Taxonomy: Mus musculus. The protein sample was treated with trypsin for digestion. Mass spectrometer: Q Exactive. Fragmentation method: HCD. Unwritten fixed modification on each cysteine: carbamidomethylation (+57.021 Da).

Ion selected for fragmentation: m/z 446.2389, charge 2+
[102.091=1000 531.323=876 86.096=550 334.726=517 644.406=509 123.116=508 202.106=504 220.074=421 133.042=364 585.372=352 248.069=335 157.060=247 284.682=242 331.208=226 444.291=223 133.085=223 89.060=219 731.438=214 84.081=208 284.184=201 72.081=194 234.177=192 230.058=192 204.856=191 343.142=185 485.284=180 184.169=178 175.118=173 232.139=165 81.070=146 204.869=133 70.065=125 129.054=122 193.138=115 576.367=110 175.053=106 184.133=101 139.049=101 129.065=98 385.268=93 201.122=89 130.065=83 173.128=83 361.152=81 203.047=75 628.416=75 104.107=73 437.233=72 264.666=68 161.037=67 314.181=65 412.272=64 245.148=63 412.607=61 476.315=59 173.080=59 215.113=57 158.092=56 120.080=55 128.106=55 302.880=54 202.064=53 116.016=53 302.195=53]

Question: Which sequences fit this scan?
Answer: CSLSLVGR
Certainty: 99%
Alternatives: -

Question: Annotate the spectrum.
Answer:
  175.118 y1 +R
  232.139 y2 +G
  331.208 y3 +V
  444.291 y4 +L
  531.323 y5 +S
  644.406 y6 +L
  731.438 y7 +S
  248.069 b2 +CS
  361.152 b3 +L
  158.092 y1-NH3
  215.113 y2-NH3
  314.181 y3-NH3
  230.058 b2-H2O
  343.142 b3-H2O
  133.042 a1
  220.074 a2
  437.233 parent-H2O++
  72.081 immonium V
  86.096 immonium L/I

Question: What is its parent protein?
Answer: Four and a half LIM domains protein 2 (Fhl2, O70433), residues 254 to 261.

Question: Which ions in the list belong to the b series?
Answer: b2 and b3.